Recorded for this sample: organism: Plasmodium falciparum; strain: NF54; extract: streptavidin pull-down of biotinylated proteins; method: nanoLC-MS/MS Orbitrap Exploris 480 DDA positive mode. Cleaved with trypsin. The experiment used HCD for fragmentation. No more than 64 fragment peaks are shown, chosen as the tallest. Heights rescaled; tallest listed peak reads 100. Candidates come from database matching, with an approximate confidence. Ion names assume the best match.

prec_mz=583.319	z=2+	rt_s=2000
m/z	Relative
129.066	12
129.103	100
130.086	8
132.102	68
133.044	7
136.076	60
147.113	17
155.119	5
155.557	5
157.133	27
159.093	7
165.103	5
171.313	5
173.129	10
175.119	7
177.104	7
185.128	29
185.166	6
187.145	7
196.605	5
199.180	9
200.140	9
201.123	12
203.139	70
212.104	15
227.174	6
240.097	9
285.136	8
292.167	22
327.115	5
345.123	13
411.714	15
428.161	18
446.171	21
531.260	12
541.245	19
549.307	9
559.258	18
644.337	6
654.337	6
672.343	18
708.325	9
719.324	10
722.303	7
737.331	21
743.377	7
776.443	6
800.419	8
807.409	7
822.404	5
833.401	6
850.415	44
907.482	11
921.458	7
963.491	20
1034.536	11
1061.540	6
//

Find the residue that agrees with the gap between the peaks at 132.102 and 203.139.
Observed difference: 71.037. Matching residue: alanine (A). Residue mass: 71.037.

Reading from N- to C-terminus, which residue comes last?
It is leucine or isoleucine (L/I).

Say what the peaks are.
132.102 y1 +L
203.139 y2 +A
292.167 b2 +YK
737.331 b6
850.415 b7 +I
963.491 b8 +L
1034.536 b9 +A
185.128 y2-H2O
719.324 b6-H2O
327.115 int(PSC(cam)-H2O)
345.123 int(PSC(cam))
446.171 int(PSC(cam)T)
559.258 int(PSC(cam)TI)
672.343 int(PSC(cam)TIL)
133.044 imm(C(cam))
136.076 imm(Y)

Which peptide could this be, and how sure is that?
YKPSC(cam)TILAL
Confidence in the match: 0.99

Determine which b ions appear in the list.
b2, b6, b7, b8 and b9.

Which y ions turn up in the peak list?
y1 and y2.

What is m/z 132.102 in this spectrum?
mz=132.102; ion=y1; description=the last residue (L), charge 1+

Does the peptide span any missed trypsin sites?
There are none.